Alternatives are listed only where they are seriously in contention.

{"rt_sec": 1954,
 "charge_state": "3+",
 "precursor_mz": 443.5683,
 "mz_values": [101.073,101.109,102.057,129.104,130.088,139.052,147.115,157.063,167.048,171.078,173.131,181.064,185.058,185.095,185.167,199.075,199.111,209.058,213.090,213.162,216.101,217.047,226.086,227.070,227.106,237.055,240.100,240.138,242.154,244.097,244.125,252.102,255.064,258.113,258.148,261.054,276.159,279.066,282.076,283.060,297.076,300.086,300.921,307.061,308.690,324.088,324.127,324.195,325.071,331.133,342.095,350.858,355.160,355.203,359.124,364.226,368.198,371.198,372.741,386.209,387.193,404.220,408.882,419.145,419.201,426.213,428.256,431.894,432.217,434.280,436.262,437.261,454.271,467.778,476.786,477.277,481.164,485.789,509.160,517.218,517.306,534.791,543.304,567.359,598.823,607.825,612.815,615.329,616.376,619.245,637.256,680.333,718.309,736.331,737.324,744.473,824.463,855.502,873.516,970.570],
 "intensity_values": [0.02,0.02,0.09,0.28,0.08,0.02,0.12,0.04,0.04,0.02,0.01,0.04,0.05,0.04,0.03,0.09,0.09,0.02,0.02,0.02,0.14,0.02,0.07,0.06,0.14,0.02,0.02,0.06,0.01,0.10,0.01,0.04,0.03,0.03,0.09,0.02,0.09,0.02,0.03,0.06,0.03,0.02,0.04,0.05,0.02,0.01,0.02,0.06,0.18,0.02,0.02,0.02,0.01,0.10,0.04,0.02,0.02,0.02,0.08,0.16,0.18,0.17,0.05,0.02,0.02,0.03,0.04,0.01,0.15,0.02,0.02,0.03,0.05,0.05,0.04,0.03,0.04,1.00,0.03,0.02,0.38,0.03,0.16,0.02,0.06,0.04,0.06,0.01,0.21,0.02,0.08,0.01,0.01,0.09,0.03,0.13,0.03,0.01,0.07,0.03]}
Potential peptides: {"NEDPEKVIQEK": "high"}
Mods: none
Theoretical neutral mass: 1327.6620 Da
Mass error: +15.9 ppm
Intensity explained: 72%
Backbone bonds with an ion: 10 of 10
Neutral mass: 1327.683 Da
Order not shown by the fragments: none
Identified fragments:
imm. Q 101.07
imm. K 101.11
imm. E 102.06
y1-H2O 129.10
y1-NH3 130.09
y1 147.12
internal-DP-CO 185.10
internal-VI-CO 185.17
internal-PE-CO 199.11
internal-DP 213.09
internal-VI 213.16
a2 216.10
b2-H2O 226.09
b2-NH3 227.07
internal-PE 227.11
internal-QE-H2O 240.10
internal-IQ 242.15
b2 244.10
internal-QE 258.11
y2-H2O 258.15
y2 276.16
y5²⁺ 308.69
y8³⁺ 324.20
a3 331.13
b3-NH3 342.10
internal-PEK 355.20
b3 359.12
y6-NH3²⁺ 364.23
internal-IQE 371.20
y6²⁺ 372.74
y3-H2O 386.21
y3-NH3 387.19
y3 404.22
y7-H2O²⁺ 428.26
y7²⁺ 437.26
internal-PEKV 454.27
y8-H2O²⁺ 476.79
y8-NH3²⁺ 477.28
y8²⁺ 485.79
y4 517.31
y9-NH3²⁺ 534.79
y9²⁺ 543.30
internal-PEKVI 567.36
y10-H2O²⁺ 598.82
y10²⁺ 607.83
y5 616.38
y6 744.47
y7-H2O 855.50
y7 873.52
y8 970.57

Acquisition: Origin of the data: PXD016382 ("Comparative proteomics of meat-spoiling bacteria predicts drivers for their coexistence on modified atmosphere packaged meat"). Experimental condition: material: bacterial cells; medium: meat simulation medium; time: exponential growth phase. Enzyme: trypsin. Spectra were acquired by HCD fragmentation; the instrument was Q Exactive HF-X.